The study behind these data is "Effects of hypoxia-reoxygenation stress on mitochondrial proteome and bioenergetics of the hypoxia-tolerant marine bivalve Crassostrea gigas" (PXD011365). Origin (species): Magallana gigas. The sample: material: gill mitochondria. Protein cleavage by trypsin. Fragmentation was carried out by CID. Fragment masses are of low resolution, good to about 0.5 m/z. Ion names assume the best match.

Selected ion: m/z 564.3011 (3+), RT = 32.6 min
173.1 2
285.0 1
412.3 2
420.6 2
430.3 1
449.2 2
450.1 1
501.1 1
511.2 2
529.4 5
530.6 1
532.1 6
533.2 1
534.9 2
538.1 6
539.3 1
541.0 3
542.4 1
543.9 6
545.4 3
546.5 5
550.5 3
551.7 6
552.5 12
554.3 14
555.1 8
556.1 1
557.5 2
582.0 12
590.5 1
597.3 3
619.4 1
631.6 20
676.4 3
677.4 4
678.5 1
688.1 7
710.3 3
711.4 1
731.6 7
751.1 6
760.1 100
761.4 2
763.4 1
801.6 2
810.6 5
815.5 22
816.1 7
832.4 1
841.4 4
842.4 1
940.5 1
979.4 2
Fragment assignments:
- y10++, 546.5
- y11++ +A, 582.0
- y12++ +V, 631.6
- y13++ +L, 688.1
- y14++ +S, 731.6
- y15++ +G, 760.1
- y16++ +T, 810.6
- b2 +AT, 173.1
- b6, 529.4
- b5-H2O, 412.3
Proposed sequence: ATGSLVATTEAVGEKEK (confidence 0.99)
Elemental formula: C71H123N19O28
Theoretical neutral mass: 1689.8785 Da
Explained intensity: 52%
Backbone bonds with an ion: 7 of 16
Neutral mass: 1689.881 Da
Order not fixed by the main ion series: T8-K17